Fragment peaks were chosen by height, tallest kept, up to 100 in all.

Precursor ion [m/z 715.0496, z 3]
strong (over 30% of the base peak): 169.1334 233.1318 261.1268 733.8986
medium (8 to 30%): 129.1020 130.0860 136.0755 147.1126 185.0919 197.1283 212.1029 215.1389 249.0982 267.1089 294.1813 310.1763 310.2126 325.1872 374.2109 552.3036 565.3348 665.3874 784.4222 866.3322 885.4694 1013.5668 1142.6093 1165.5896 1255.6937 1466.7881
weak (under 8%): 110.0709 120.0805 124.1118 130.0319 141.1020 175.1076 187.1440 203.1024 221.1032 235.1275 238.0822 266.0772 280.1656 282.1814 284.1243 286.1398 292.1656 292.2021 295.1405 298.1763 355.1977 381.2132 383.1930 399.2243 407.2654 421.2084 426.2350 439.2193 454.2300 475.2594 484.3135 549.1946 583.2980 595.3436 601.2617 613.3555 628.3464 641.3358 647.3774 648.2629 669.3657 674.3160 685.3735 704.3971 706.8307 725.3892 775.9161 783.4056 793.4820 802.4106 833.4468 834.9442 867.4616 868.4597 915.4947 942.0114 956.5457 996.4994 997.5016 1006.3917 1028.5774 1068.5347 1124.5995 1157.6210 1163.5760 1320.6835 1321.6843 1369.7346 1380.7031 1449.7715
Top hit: M[Oxidation]ILTTTPNIEGYKILEYK (99%)
Modifications: oxidation on M1
Molecular formula: C98H159N21O30S
Calculated monoisotopic mass: 2142.1282 Da
Precursor mass error: -0.6 ppm
Explained intensity: 66%
Observed mass: 2142.127 Da
Order not fixed by the main ion series: M1-I2
Ions assigned:
ion	m/z
y1-H2O	129.1020
y1-NH3	130.0860
Y immonium	136.0755
y1	147.1126
internal TT-CO	175.1076
internal TT-H2O	185.0919
internal LT-CO	187.1440
b2-CH4SO	197.1283
internal TT	203.1024
internal PN	212.1029
internal LT	215.1389
a2	233.1318
b2	261.1268
y2-H2O	292.1656
y2	310.1763
b3-CH4SO	310.2126
internal PNI	325.1872
b3	374.2109
y3-H2O	421.2084
internal TPNI	426.2350
y3	439.2193
internal PNIE	454.2300
b4	475.2594
internal KILE	484.3135
y4	552.3036
b6-CH4SO	613.3555
y10^2+	628.3464
y5-H2O	647.3774
y5	665.3874
internal PNIEGY	674.3160
y11^2+	685.3735
y12-NH3^2+	725.3892
y12^2+	733.8986
y13-NH3^2+	775.9161
y13^2+	784.4222
y6	793.4820
y14^2+	834.9442
y15^2+	885.4694
y16^2+	942.0114
y7	956.5457
y8	1013.5668
y9-H2O	1124.5995
y9	1142.6093
y10	1255.6937
y11	1369.7346
y12-NH3	1449.7715
y12	1466.7881

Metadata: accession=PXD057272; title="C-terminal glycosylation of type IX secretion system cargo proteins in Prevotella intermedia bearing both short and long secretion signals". Organism: Prevotella intermedia ATCC 25611 = DSM 20706. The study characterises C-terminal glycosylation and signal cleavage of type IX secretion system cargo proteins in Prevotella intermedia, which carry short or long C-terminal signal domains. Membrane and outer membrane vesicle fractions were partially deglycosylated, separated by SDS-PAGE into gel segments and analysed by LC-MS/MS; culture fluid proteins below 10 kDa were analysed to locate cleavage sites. Sample details: strain: ATCC 25611; medium: brain-heart infusion and tryptic soy broth with hemin, vitamin K and cysteine; time: 24 h growth. Digestion protease: trypsin. Data were collected on Orbitrap Fusion Lumos.